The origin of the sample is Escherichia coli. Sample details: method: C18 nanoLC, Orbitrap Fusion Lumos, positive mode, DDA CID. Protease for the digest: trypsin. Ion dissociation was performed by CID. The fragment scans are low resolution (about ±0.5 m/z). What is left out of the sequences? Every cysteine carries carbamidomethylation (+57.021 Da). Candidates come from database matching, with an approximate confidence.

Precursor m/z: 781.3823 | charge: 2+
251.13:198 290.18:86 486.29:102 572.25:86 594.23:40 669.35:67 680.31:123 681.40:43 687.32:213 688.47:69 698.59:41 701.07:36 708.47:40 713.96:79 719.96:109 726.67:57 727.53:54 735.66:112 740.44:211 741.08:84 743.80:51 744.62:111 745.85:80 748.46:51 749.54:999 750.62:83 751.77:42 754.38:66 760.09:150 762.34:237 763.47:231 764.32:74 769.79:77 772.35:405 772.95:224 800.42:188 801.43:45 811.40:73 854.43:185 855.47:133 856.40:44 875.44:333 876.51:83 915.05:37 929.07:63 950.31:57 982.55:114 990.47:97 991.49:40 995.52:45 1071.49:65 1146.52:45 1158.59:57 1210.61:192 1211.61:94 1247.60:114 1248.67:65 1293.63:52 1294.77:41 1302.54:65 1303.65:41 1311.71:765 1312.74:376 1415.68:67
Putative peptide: HLTGYDLPM[Oxidation]EELK (0.99)
Modifications: oxidation on M9
Molecular formula: C69H108N16O23S
Theoretical neutral mass: 1560.7494 Da
Precursor error: +0.4 ppm
Intensity explained: 45%
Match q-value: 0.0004
From protein: Transketolase 1 (tktA, P27302)
Taxon: Escherichia coli
Observed mass: 1560.750 Da
Order not shown by the fragments: H1-L2, G4-Y5, P8-E11
Interpreted peaks:
251.13 198 b2+
290.18 86 ?
486.29 102 ?
572.25 86 b5+
594.23 40 ?
669.35 67 b6-H2O+
680.31 123 ?
681.40 43 ?
687.32 213 b6+
688.47 69 b6+ 13C
698.59 41 ?
701.07 36 ?
708.47 40 ?
713.96 79 ?
719.96 109 ?
726.67 57 ?
727.53 54 ?
735.66 112 ?
740.44 211 ?
741.08 84 ?
743.80 51 ?
744.62 111 ?
745.85 80 ?
748.46 51 ?
749.54 999 ?
750.62 83 ?
751.77 42 ?
754.38 66 ?
760.09 150 ?
762.34 237 y6+
763.47 231 ?
764.32 74 ?
769.79 77 ?
772.35 405 p-H2O++
772.95 224 ?
800.42 188 b7+
801.43 45 b7+ 13C
811.40 73 ?
854.43 185 ?
855.47 133 ?
856.40 44 ?
875.44 333 y7+
876.51 83 y7+ 13C
915.05 37 ?
929.07 63 ?
950.31 57 ?
982.55 114 ?
990.47 97 y8+
991.49 40 y8+ 13C
995.52 45 ?
1071.49 65 ?
1146.52 45 ?
1158.59 57 ?
1210.61 192 y10+
1211.61 94 y10+ 13C
1247.60 114 ?
1248.67 65 ?
1293.63 52 y11-H2O+
1294.77 41 y11-H2O+ 13C
1302.54 65 b11+
1303.65 41 b11+ 13C
1311.71 765 y11+
1312.74 376 y11+ 13C
1415.68 67 b12+